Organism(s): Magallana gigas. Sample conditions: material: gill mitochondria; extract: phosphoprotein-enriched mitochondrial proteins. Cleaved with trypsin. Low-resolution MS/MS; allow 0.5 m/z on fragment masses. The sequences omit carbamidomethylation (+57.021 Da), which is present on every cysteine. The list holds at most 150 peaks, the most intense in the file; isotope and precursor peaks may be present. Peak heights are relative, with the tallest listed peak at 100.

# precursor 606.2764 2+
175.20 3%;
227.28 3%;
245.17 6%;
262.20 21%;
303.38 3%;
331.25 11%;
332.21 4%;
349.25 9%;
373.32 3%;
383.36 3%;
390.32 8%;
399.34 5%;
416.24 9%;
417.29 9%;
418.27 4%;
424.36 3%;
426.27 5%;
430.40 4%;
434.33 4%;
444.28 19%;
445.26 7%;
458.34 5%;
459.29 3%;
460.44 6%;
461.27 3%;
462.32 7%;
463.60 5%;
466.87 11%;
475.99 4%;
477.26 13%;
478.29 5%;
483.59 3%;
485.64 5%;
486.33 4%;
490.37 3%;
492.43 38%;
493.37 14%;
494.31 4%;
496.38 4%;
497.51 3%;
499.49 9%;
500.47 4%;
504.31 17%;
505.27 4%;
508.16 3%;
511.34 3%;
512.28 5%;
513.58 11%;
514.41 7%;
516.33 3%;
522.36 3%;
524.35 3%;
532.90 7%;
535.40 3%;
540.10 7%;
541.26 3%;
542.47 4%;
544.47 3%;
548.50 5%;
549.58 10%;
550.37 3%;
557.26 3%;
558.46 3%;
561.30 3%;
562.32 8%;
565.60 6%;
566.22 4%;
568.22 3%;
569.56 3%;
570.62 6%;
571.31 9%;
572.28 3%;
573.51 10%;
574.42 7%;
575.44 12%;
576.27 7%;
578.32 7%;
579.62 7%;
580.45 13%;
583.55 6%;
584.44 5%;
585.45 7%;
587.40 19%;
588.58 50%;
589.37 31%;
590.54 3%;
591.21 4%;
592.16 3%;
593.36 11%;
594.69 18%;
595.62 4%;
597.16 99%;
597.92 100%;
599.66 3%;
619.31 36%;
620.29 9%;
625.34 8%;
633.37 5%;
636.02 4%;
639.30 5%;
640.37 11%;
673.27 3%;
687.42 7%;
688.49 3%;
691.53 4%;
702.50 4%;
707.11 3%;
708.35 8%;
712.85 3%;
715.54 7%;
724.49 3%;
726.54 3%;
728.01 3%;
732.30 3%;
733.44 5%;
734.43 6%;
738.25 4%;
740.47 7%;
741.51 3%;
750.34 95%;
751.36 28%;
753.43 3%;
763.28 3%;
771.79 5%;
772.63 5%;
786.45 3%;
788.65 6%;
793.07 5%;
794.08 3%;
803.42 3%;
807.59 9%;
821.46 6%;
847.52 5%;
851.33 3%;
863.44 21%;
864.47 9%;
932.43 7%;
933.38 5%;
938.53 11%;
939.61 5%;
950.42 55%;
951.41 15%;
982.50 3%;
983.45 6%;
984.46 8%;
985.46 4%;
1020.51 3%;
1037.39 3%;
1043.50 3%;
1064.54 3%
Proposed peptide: FNSIMDNSQR
ID confidence: firm
PTMs: none | Share of listed intensity explained: 37% | Cleavages seen: 8 of 9 | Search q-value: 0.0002 | Taxon: Magallana gigas | Observed mass: 1210.538 Da | Order not shown by the fragments: S8-Q9
Fragment ions:
597.16  p-H2O++
750.34  y6
950.42  y8
619.31  y5
751.36  y6 13C
262.20  b2
863.44  y7
444.28  b4-H2O
504.31  y4
951.41  y8 13C
466.87  y8-H2O++
593.36  b5
331.25  b3-H2O
349.25  b3
864.47  y7 13C
620.29  y5 13C
390.32  y3
708.35  b6
932.43  y8-H2O
462.32  b4
245.17  b2-NH3
505.27  y4 13C
732.30  y6-H2O
1037.39  b9
1064.54  y9
175.20  y1